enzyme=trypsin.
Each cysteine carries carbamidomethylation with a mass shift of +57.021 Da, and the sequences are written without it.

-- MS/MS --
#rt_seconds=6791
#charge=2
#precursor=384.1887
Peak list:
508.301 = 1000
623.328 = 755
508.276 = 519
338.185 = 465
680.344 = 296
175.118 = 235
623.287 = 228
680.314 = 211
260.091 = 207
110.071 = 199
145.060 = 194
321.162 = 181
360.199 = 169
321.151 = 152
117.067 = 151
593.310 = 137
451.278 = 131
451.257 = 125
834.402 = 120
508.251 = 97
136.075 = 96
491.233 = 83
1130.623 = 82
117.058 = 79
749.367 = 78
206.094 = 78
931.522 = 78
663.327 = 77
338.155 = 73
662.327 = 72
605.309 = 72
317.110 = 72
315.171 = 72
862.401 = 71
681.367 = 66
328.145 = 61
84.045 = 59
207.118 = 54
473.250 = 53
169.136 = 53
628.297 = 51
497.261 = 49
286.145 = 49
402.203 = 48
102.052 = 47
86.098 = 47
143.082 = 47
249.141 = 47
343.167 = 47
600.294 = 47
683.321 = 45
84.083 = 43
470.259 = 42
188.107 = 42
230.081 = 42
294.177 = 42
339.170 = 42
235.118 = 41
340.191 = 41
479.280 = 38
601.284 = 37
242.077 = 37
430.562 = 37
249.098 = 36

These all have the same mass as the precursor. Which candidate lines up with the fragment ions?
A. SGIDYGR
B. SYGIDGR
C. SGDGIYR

C (SGDGIYR).

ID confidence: confident, 99%
Explained peaks: 86.10 is imm(L/I) | 117.07 is a2 | 136.08 is imm(Y) | 145.06 is b2 | 175.12 is y1 | 230.08 is int(GDG) | 242.08 is b3-H2O | 260.09 is b3 | 286.15 is int(DGI) | 317.11 is b4 | 321.15 is y2-NH3 | 338.19 is y2 | 343.17 is int(GDGI) | 451.26 is y3 | 508.28 is y4 | 605.31 is y5-H2O | 623.33 is y5 | 662.33 is y6-H2O | 663.33 is y6-NH3 | 680.34 is y6